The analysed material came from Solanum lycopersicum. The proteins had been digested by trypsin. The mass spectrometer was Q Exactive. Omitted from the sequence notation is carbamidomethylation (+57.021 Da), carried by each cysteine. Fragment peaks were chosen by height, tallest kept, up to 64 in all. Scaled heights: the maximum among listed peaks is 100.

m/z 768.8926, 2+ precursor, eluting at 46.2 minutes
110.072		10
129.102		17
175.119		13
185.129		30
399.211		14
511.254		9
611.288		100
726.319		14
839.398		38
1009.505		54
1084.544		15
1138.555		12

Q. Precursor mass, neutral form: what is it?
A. Multiplying (m/z − 1.00728) by 2 gives a neutral mass of 1535.771 Da.

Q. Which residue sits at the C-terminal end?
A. That is arginine (R).

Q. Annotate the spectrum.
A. 611.288 = y5; 1009.505 = y9; 839.398 = y7; 185.129 = b2; 726.319 = y6; 399.211 = y3; 175.119 = y1; 110.072 = imm. H; 511.254 = b5-17

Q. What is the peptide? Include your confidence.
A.
  ALTNQGLIDPDSHR (99%)

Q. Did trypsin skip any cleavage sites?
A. None.

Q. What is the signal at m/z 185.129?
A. The peak at m/z 185.129 is assigned to b2, which represents the first 2 residues (AL), charge 1+.

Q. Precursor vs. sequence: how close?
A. Compared with the calculated m/z (768.8919), the error amounts to +0.9 ppm.

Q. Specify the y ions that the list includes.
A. y1, y3, y5, y6, y7 and y9.